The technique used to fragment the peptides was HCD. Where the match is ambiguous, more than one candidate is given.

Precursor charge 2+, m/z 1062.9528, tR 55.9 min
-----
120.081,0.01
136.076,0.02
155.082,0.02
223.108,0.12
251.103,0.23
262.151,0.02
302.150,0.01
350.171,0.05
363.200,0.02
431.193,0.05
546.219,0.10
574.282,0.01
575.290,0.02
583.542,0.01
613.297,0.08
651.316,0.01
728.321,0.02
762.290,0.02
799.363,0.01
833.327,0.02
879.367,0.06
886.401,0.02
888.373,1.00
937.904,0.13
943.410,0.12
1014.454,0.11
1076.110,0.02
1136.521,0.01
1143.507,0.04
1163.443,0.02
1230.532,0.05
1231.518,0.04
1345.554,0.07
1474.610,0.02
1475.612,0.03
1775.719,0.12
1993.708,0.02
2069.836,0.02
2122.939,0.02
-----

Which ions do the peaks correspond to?
262.151 = y2 +SR, 363.200 = y3 +T, 613.297 = y5 +SY, 728.321 = y6 +D, 799.363 = y7 +A, 886.401 = y8 +S, 943.410 = y9 +G, 1014.454 = y10 +A, 1143.507 = y11 +E, 1230.532 = y12 +S, 1345.554 = y13 +D, 1474.610 = y14 +E, 1775.719 = y17 +PGF, 888.373 = y17^2, 937.904 = y18^2 +V, 251.103 = b2 +SY, 350.171 = b3 +V, 651.316 = b6 +PGF, 879.367 = y17-H2O^2, 223.108 = a2, 155.082 = internal-PG, 302.150 = internal-PGF, 431.193 = internal-PGFE, 546.219 = internal-PGFED, 120.081 = immonium F, 136.076 = immonium Y, 1475.612 = y14 M+1

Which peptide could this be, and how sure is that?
{"SYVPGFEDSEAGSADSYTSR": "confident, 99%"}

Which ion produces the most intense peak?
Ion: y17^2. m/z: 888.373. Corresponds to the last 17 residues (PGFEDSEAGSADSYTSR), charge 2+.

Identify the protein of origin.
Voltage-dependent L-type calcium channel subunit beta-3 (CACNB3, P54284), residues 5 to 24.